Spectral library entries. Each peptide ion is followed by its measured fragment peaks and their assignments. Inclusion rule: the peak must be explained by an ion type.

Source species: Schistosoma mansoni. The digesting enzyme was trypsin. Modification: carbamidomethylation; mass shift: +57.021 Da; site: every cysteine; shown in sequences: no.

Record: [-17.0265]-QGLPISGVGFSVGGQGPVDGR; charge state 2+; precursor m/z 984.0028
175.119 4 y1
183.149 48 internal LP-CO
211.144 5 internal LP
232.140 49 y2
280.166 6 internal PIS-H2O
298.176 14 internal PIS
347.167 10 y3
351.203 8 a4
355.197 6 internal PISG
379.197 30 b4
454.264 5 internal PISGV
464.287 40 a5
492.282 39 b5
511.288 8 internal PISGVG
543.287 9 y5
561.304 6 b6-H2O
579.315 6 b6
600.309 26 y6
618.324 17 b7-H2O
636.333 6 b7
735.403 6 b8
785.390 16 y8
842.411 66 y9
941.478 23 y10
1028.512 54 y11
1175.578 26 y12
1214.591 5 y13-H2O
1215.578 4 y13-NH3
1232.602 100 y13
1331.671 18 y14
1388.690 36 y15
1457.705 7 y16-H2O
1475.724 70 y16
Confidence: 99%

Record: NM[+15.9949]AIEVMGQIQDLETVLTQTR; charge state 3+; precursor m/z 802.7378
175.119 6 y1
186.088 20 internal GQ
244.093 8 internal QD
262.086 38 b2
276.167 13 y2
317.128 6 internal MGQ
333.123 26 b3
357.177 9 internal IQD
404.226 11 y3
418.213 7 a4
446.210 8 b4
505.272 56 y4
575.251 11 b5
618.357 62 y5
674.319 25 b6
717.429 26 y6
805.357 10 b7
818.474 100 y7
947.515 71 y8
990.437 11 b9
1060.597 28 y9
1175.625 31 y10
1303.687 38 y11
Confidence: 99%

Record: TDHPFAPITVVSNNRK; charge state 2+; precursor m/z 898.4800
129.102 17 y1-H2O
147.113 6 y1
183.149 7 internal PI-CO
201.124 5 internal TV
211.145 5 internal PI
217.133 7 internal PF-CO
235.118 8 internal HP
245.128 13 internal PF
316.164 8 internal PFA
336.130 19 b3-H2O
354.141 50 b3
598.265 12 b5
618.334 7 y5
669.297 12 b6
717.402 9 y6
781.936 11 y14-NH3 2+
917.523 10 y8
1110.627 5 y10-NH3
1127.655 76 y10
1198.698 28 y11
1345.759 8 y12
1442.809 100 y13
Confidence: 99%